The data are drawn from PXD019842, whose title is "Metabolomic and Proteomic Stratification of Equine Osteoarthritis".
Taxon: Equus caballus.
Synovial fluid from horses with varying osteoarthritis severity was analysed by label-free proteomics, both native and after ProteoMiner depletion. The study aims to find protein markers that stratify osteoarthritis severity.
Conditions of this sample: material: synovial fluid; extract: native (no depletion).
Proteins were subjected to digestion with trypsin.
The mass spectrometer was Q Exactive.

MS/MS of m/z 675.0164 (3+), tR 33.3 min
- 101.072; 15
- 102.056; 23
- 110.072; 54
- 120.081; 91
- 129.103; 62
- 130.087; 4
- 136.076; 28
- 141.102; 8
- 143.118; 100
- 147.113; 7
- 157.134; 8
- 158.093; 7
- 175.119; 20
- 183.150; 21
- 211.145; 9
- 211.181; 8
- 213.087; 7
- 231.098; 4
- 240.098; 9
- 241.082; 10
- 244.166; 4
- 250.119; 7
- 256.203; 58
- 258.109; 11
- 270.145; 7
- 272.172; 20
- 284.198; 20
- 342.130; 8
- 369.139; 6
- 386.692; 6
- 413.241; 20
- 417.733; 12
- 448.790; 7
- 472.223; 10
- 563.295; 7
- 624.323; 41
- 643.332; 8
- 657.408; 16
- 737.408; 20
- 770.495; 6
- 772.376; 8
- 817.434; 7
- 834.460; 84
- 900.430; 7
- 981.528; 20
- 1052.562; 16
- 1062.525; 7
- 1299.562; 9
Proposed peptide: (cam)-LLETEEQAAFPLGGTHPR
ID confidence: likely, 75%
Other candidates: another sequence or form, long shot, 25%
Measured neutral mass: 2022.027 Da
Fragment matches: Imm-Q at 101.072, Imm-E at 102.056, Imm-H at 110.072, Imm-F at 120.081, a1 at 143.118, y1-NH3 at 158.093, y1 at 175.119, int PL-CO at 183.150, int PL at 211.145, int ET-H2O at 213.087, int ET at 231.098, int EQ-H2O at 240.098, a2 at 256.203, int EQ at 258.109, y2 at 272.172, b2 at 284.198, b3 at 413.241, y8^2 at 417.733, int PLGGTH at 563.295, y6 at 624.323, b5 at 643.332, y7 at 737.408, b6 at 772.376, y8-NH3 at 817.434, y8 at 834.460, b7 at 900.430, y9 at 981.528, y10 at 1052.562